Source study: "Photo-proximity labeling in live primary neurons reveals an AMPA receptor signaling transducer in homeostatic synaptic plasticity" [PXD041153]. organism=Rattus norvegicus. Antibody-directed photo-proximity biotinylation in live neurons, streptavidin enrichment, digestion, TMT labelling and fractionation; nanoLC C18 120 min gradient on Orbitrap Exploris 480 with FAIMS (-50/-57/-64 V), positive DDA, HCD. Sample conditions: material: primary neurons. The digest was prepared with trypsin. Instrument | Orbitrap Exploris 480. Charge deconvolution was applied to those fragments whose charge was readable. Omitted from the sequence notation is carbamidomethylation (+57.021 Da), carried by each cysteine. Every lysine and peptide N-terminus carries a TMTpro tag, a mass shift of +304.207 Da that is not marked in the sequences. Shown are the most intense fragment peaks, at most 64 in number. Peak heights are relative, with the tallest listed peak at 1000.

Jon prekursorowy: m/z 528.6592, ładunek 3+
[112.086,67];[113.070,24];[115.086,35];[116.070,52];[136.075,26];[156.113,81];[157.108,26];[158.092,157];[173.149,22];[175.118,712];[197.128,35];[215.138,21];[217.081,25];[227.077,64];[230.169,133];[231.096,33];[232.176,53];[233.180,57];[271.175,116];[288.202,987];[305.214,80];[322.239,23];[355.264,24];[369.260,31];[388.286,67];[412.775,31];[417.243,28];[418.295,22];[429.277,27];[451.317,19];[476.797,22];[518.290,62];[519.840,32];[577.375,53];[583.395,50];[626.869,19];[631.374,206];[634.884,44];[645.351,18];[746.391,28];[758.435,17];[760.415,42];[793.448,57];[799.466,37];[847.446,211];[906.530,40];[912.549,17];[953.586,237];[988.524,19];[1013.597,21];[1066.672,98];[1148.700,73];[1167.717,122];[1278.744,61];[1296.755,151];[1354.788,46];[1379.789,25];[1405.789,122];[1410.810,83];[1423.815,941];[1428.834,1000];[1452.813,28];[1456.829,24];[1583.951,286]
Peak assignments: R-NH3 immonium (112.086) | y1-H2O+ (157.108) | y1-NH3+ (158.092) | y1+ (175.118) | internal IT-H2O (197.128) | internal IT (215.138) | internal SE (217.081) | internal TE (231.096) | y2-NH3+ (271.175) | y2+ (288.202) | tag ion (305.214) | b1++ (369.260) | b2++ (412.775) | y3+ (417.243) | y4+ (518.290) | y5+ (631.374) | y6+ (760.415) | y7+ (847.446) | b3+ (953.586) | b4+ (1066.672) | b5+ (1167.717) | b6-H2O+ (1278.744) | b6+ (1296.755) | precursor+ (1583.951)
Shortlist:
  KSEITELR: 99%
Modifications: only the fixed ones | Chemical formula: C57[13C]14H124N14[15N]4O21 | Precursor mass error: +1.1 ppm | Matched intensity: 52% | Cleavages seen: 7 of 7 | Termini: one end was not made by the enzyme